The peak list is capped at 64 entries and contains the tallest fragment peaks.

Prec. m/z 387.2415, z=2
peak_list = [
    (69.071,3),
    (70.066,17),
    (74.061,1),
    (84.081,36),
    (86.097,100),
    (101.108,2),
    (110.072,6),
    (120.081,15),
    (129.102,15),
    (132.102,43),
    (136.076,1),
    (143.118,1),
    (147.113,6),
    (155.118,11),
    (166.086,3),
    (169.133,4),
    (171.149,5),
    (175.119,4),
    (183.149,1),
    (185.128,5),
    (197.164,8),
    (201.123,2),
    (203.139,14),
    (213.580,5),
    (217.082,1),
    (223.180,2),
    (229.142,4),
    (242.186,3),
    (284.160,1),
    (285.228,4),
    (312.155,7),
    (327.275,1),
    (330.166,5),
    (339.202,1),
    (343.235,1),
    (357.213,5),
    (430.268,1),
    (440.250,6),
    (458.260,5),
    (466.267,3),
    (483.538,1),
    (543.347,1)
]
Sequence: KLDTIAL (prob. 98%)
PTMs: none | Molecular formula: C35H64N8O11 | Calculated monoisotopic mass: 772.4695 Da | Mass error: -1.3 ppm | Matched intensity: 65% | Cleavages seen: 5 of 6 | Protein: Protein phosphatase PP2A regulatory subunit A (TPD3, P31383) | Location: 60-66 | Protein's organism: Saccharomyces cerevisiae | Stretches of unproven order: K1-L2
Explained peaks:
132.10 y1
203.14 y2
242.19 b2
357.21 b3
458.26 b4
185.13 y2-H2O
339.20 b3-H2O
440.25 b4-H2O
101.11 a1
430.27 a4
217.08 int DT
312.16 int LDT-H2O
330.17 int LDT
74.06 imm. T
84.08 imm. K-NH3
86.10 imm. L/I

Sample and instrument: The sample is from Saccharomyces cerevisiae. Cells lysed by sonication in ProteaseMAX, reduced, alkylated, trypsin digested, desalted on Oasis HLB. Nano LC C18 (120 min gradient) on Q Exactive HF, DDA top 15. Cleaved with trypsin. The data come from Q Exactive HF.